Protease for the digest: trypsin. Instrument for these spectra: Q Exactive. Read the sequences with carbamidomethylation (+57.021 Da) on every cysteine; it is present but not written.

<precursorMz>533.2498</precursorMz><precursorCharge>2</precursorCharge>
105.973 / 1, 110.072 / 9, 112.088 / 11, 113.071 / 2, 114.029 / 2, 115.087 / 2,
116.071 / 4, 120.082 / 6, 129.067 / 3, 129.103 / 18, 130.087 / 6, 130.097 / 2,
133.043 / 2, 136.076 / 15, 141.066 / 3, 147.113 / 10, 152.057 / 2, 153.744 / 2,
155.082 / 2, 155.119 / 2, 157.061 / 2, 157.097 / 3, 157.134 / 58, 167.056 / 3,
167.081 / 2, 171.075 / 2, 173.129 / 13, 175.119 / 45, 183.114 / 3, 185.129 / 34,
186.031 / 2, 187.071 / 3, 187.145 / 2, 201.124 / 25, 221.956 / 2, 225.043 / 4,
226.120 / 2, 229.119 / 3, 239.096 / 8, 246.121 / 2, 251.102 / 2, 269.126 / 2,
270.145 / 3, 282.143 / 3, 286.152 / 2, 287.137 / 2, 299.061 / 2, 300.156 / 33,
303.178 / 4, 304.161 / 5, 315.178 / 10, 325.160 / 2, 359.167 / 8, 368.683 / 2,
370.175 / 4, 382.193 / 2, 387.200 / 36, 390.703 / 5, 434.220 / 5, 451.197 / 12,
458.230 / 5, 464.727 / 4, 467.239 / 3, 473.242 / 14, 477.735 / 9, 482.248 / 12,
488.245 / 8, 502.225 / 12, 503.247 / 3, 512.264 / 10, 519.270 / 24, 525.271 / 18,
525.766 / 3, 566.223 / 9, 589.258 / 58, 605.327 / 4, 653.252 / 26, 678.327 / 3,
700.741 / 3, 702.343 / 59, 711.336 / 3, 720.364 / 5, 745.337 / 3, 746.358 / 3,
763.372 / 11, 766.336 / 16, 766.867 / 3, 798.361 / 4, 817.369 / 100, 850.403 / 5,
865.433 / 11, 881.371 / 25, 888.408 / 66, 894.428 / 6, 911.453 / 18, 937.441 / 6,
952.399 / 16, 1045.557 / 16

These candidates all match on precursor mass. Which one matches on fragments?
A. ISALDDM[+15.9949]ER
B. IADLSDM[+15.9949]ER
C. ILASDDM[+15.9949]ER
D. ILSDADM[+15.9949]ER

Best fit: B
b and y ions matched to peaks: 6 for A, 10 for B, 5 for C and 5 for D.

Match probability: 99%
Assignments:
y1: 175.119
y2: 304.161
y3: 451.197
y4: 566.223
y5: 653.252
y6: 766.336
y7: 881.371
y8: 952.399
b2: 185.129
b3: 300.156
y2-H2O: 286.152
y2-NH3: 287.137
y3-CH4SO: 387.200
y4-CH4SO: 502.225
y5-CH4SO: 589.258
y6-CH4SO: 702.343
y7-CH4SO: 817.369
y8-CH4SO: 888.408
b3-H2O: 282.143
a2: 157.134
R-NH3 immonium: 112.088